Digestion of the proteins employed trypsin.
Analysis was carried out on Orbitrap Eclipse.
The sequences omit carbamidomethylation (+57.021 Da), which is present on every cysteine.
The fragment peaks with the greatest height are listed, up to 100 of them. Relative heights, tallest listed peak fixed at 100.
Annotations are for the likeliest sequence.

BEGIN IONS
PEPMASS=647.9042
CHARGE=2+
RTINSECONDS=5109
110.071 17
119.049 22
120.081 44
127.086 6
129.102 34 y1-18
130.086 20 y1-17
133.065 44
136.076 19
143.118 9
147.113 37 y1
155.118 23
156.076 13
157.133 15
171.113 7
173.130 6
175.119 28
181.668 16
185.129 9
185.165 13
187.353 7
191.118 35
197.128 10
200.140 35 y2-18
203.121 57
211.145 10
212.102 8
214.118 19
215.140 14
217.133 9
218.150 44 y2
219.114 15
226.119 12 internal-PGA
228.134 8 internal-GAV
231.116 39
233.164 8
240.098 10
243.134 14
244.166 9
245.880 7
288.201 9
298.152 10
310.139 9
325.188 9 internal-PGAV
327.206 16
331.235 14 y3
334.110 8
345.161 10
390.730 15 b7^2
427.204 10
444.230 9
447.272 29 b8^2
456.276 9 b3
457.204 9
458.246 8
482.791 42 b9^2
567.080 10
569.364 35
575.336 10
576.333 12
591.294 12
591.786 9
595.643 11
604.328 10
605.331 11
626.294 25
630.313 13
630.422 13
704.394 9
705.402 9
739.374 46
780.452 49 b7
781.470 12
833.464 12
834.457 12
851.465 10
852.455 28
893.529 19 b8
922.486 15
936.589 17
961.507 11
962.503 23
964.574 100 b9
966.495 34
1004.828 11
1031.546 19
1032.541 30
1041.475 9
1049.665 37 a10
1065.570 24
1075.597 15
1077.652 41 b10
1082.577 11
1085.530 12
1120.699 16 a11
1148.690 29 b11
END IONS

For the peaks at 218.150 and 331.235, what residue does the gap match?
Gap: 113.085 | Match: leucine or isoleucine (L/I) | Residue mass: 113.084

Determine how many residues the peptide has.
12 residues in total.

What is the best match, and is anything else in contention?
WLRPGAVIAIAK
Match probability: 0.99
Other candidates: n/a

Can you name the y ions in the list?
y1, y2 and y3.